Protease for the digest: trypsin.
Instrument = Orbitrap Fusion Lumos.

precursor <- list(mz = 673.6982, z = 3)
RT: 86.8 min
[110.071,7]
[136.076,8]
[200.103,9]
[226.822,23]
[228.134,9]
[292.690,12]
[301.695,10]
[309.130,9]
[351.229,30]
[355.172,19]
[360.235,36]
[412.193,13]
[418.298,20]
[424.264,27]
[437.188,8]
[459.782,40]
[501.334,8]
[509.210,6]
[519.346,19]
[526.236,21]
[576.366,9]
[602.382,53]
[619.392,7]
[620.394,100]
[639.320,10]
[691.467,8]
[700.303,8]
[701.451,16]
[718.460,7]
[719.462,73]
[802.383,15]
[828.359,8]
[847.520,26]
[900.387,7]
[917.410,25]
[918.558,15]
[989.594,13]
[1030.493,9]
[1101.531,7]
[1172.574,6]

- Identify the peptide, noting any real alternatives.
  (+304.21)-ITTVQAAIDYINGHQA - 99%

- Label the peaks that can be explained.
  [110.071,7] imm H
[136.076,8] imm Y
[200.103,9] y2-H2O
[226.822,23] unassigned
[228.134,9] internal VQ
[292.690,12] unassigned
[301.695,10] unassigned
[309.130,9] internal NGH
[351.229,30] unassigned
[355.172,19] y3
[360.235,36] unassigned
[412.193,13] y4
[418.298,20] b1
[424.264,27] unassigned
[437.188,8] internal NGHQ
[459.782,40] unassigned
[501.334,8] b2-H2O
[509.210,6] y5-NH3
[519.346,19] b2
[526.236,21] y5
[576.366,9] unassigned
[602.382,53] b3-H2O
[619.392,7] unassigned
[620.394,100] b3
[639.320,10] y6
[691.467,8] a4
[700.303,8] unassigned
[701.451,16] b4-H2O
[718.460,7] unassigned
[719.462,73] b4
[802.383,15] y7
[828.359,8] unassigned
[847.520,26] b5
[900.387,7] y8-NH3
[917.410,25] y8
[918.558,15] b6
[989.594,13] b7
[1030.493,9] y9
[1101.531,7] y10
[1172.574,6] y11

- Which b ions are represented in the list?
  b1, b2, b3, b4, b5, b6 and b7.

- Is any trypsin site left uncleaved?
  None were missed.

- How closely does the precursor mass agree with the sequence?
  m/z calculated: 673.6992. Resulting error: -1.5 ppm.